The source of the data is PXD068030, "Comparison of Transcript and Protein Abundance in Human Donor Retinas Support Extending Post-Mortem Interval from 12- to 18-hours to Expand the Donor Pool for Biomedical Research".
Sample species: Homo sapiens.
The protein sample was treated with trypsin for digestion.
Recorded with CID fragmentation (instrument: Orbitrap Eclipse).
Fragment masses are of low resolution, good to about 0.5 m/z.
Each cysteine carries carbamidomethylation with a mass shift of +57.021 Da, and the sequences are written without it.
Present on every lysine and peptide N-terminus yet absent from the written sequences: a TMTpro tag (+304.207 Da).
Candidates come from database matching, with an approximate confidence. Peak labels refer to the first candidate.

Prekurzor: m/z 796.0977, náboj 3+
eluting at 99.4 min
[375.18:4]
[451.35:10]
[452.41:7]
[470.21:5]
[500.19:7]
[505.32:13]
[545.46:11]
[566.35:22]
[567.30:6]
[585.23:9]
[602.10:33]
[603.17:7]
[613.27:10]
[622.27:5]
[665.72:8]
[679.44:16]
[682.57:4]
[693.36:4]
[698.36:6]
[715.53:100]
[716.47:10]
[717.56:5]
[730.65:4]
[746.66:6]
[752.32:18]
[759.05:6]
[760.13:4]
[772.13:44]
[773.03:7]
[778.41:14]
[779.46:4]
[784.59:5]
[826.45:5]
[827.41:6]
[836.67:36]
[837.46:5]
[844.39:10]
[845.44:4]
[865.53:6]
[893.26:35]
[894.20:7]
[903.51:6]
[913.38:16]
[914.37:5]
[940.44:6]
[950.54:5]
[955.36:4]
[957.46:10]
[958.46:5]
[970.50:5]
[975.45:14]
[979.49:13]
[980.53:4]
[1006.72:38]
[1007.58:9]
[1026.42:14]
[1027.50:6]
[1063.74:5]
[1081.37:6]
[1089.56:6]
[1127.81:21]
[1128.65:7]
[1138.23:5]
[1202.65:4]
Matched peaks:
m/z 375.18: y3
m/z 844.39: y7
m/z 957.46: y8
m/z 505.32: b2
m/z 903.51: b6
m/z 1089.56: b8
m/z 545.46: b8^2+
m/z 1202.65: b9
m/z 772.13: b12^2+
m/z 836.67: b13^2+
m/z 893.26: b14^2+
m/z 1006.72: b16^2+
m/z 1063.74: b17^2+
m/z 1127.81: b18^2+
m/z 585.23: y5-NH3
m/z 698.36: y6-NH3
m/z 940.44: y8-NH3
m/z 602.10: y5 or b9^2+
m/z 715.53: b11^2+ or y6
m/z 845.44: y7 iso1
m/z 958.46: y8 iso1
Proposed peptides:
1. SIPDSVGELQVIELNLNQN: 99%
PTMs: only the fixed ones | Molecular formula: C97[13C]7H173N25[15N]2O36 | Calculated mass: 2385.2712 Da | Share of listed intensity explained: 55% | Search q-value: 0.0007